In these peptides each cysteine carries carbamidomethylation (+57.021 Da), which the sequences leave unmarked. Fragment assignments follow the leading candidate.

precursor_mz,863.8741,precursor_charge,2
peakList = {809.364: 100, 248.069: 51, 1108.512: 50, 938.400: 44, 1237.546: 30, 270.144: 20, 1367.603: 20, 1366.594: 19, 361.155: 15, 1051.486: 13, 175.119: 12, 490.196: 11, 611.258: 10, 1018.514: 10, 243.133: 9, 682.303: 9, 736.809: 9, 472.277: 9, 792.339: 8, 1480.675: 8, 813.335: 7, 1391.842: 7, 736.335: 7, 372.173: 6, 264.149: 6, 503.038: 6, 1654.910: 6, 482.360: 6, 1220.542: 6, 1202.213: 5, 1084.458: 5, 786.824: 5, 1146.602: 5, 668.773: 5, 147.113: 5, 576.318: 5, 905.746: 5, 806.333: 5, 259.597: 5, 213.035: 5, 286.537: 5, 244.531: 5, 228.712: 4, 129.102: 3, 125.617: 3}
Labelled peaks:
y1	175.119
internal LE	243.133
b2	248.069
b3	361.155
internal LEE	372.173
b4	490.196
y4	611.258
y6-17	792.339
y6	809.364
y7	938.400
y8	1051.486
y9	1108.512
y10	1237.546
y11	1366.594
y11 13C	1367.603
Best match: SCLEEGLEPTCFER (confidence 99%)
Modified residues: only the fixed ones
Monoisotopic mass: 1725.7338 Da
Precursor mass error: -0.1 ppm
Explained intensity: 67%
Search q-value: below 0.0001
Source protein: Flavin-containing monooxygenase 3 (Fmo3, P97501)
Protein positions: 20-33
Organism: Mus musculus

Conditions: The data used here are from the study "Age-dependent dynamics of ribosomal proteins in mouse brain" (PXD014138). Sample source (organism): Mus musculus. Experimental condition: strain: CD-1 IGS. The proteins were cleaved with trypsin. The peptides were measured on Orbitrap Fusion.